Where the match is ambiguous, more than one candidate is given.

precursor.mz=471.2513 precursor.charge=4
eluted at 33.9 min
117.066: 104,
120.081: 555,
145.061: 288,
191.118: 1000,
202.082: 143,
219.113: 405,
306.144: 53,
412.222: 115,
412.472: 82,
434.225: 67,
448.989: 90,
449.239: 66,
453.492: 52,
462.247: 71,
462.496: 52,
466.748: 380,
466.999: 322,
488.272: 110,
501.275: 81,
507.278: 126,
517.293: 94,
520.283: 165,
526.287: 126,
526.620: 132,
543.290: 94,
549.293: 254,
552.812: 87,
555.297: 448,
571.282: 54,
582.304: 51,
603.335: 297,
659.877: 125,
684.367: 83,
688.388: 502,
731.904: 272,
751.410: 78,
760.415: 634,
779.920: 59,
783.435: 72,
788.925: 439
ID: AFSGGSGLTAHLVIHTGEK
Confidence: 99%
Modified residues: none
Elemental formula: C83H132N24O26
Theoretical neutral mass: 1880.9745 Da
Share of listed intensity explained: 86%
Observed mass: 1880.976 Da
Order not shown by the fragments: H11-L12, T16-K19
Peak annotations: 117.066 is int(SG-28); 120.081 is imm F; 145.061 is int(SG); 191.118 is a2; 202.082 is int(SGG); 219.113 is b2; 306.144 is b3; 434.225 is y4; 453.492 is y18^4+; 466.748 is precursor-18^4+; 466.999 is precursor-17^4+; 488.272 is y14^3+; 507.278 is y15^3+; 517.293 is y9^2+; 526.287 is y16^3+; 526.620 is y16^3+ iso1; 552.812 is y10^2+; 555.297 is y17^3+; 571.282 is y5; 603.335 is y11^2+; 659.877 is y12^2+; 684.367 is y6; 688.388 is y13^2+; 731.904 is y14^2+; 751.410 is y15-18^2+; 760.415 is y15^2+; 779.920 is y16-18^2+; 783.435 is y7; 788.925 is y16^2+

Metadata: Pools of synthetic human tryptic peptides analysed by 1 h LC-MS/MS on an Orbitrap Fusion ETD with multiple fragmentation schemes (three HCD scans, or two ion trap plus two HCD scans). Experimental condition: run type: standard. The experiment used HCD for fragmentation. The peptides are synthetic standards.